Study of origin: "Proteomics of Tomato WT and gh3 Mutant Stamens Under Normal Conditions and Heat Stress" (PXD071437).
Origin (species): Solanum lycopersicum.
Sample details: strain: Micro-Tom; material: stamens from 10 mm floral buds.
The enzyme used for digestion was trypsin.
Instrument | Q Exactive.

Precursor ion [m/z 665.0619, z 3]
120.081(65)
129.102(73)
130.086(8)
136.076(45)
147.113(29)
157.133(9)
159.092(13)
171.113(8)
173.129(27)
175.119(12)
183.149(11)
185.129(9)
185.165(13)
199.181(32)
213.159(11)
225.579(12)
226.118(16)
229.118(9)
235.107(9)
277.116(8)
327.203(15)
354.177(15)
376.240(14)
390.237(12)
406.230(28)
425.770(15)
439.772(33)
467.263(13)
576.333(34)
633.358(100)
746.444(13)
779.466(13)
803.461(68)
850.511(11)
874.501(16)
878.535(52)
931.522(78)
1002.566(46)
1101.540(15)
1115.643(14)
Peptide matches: {"PTKPLEIVIAGAGLGGLSTAK": "confident, 99%"}
Modifications: none | Elemental formula: C90H157N23O27 | Error: +1.0 ppm | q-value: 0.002 | Neutral mass: 1992.164 Da
Annotated peaks:
129.102	y1-H2O
130.086	y1-NH3
147.113	y1
157.133	internal-IA-CO
171.113	a2
185.129	internal-IA
185.165	internal-IV-CO
213.159	internal-IV
327.203	b3
390.237	b7++
406.230	y4
439.772	b8++
576.333	y6
633.358	y7
746.444	y8
779.466	b7
803.461	y9
874.501	y10
878.535	b8
931.522	y11
1002.566	y12
1115.643	y13